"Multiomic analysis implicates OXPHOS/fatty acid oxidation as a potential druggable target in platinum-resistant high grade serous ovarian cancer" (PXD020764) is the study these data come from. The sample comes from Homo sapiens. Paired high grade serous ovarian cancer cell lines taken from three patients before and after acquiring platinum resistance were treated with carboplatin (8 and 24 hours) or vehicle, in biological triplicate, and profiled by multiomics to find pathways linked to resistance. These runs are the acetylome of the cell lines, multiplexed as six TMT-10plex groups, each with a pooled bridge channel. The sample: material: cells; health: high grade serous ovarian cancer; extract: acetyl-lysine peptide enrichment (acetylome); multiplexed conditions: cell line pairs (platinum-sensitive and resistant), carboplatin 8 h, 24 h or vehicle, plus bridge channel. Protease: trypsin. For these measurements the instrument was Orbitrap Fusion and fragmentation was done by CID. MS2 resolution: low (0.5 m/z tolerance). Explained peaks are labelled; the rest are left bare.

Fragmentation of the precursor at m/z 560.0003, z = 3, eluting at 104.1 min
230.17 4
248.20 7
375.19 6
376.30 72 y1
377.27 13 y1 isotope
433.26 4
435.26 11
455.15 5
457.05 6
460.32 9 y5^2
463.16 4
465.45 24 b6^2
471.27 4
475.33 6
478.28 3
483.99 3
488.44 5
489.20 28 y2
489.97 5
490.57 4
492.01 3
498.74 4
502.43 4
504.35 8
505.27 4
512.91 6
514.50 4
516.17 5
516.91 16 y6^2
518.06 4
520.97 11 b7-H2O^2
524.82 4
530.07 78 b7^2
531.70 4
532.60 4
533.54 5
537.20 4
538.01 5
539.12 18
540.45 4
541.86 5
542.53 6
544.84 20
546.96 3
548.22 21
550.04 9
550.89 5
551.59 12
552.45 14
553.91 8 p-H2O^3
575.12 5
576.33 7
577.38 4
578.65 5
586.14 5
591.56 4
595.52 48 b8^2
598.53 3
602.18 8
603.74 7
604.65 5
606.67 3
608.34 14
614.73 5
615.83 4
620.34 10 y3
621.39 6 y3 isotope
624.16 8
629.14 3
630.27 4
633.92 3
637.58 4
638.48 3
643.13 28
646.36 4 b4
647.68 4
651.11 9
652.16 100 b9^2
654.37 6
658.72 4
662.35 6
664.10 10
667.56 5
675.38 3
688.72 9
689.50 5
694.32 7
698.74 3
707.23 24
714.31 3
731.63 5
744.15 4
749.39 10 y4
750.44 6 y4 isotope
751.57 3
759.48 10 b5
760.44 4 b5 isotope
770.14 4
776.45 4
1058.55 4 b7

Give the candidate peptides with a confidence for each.
- [TMT6plex]-SVETLK[Acetyl]EMIK[TMT6plex] 99%

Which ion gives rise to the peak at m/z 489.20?
The peak at m/z 489.20 comes from y2, that is, the last 2 residues (IK), charge 1+.

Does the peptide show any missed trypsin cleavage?
Zero missed sites.

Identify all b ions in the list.
b4, b5, b6, b7, b8 and b9.

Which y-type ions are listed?
y1, y2, y3, y4, y5 and y6.